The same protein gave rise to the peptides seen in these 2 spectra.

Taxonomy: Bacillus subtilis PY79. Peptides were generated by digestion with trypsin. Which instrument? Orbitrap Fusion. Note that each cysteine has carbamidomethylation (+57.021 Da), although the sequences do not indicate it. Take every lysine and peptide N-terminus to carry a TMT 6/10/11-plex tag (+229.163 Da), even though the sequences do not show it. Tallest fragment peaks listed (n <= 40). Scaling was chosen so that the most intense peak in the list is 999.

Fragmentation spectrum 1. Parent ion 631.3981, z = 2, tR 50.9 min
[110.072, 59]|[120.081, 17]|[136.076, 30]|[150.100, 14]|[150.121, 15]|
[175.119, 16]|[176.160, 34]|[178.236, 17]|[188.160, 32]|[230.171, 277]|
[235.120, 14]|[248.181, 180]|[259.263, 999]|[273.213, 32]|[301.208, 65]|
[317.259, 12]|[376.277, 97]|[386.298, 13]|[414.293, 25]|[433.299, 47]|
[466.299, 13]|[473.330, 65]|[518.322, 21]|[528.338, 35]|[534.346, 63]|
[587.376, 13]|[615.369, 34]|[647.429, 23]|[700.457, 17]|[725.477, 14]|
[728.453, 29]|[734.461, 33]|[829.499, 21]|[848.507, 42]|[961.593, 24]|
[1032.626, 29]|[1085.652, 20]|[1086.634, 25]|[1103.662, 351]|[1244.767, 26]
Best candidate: ALNSLTGK, 99%
Identified fragments: y1 +K (376.277), y2 +G (433.299), y3 +T (534.346), y4 +L (647.429), y5 +S (734.461), y6 +N (848.507), y7 +L (961.593), b1 +A (301.208), b2 +L (414.293), b3 +N (528.338), b4 +S (615.369), b5 +L (728.453), b6 +T (829.499), a1 (273.213), a2 (386.298), a4 (587.376), a5 (700.457), cleaved tag (230.171)

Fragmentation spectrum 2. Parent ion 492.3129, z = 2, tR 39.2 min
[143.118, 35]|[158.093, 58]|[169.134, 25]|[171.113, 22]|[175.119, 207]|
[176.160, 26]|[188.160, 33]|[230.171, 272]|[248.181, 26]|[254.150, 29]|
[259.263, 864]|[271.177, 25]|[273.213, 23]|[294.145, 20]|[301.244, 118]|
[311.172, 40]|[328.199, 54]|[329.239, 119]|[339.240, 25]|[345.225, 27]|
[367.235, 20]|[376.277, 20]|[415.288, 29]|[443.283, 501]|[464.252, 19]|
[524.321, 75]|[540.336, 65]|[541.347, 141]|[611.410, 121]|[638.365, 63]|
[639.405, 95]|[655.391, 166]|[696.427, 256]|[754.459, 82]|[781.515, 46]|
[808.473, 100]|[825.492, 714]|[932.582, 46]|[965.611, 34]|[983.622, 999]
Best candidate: VNPVGLR, 99%
Identified fragments: y1 +R (175.119), y3 +GL (345.225), y5 +PV (541.347), y5 2+ (271.177), y6 +N (655.391), y6 2+ (328.199), b1 +V (329.239), b2 +N (443.283), b3 +P (540.336), b4 +V (639.405), b5 +G (696.427), y1-NH3 (158.093), y5-NH3 (524.321), y6-NH3 (638.365), a1 (301.244), a2 (415.288), a4 (611.410), prec (983.622), internal PVG (254.150), internal NPV (311.172), internal PVGL (367.235), cleaved tag (230.171)

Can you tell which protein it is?
Small ribosomal subunit protein uS3 (rpsC, P21465).

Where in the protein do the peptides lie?
VNPVGLR (5-11), ALNSLTGK (89-96).

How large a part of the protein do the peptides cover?
They cover 7% of the protein, 15 of its 218 residues.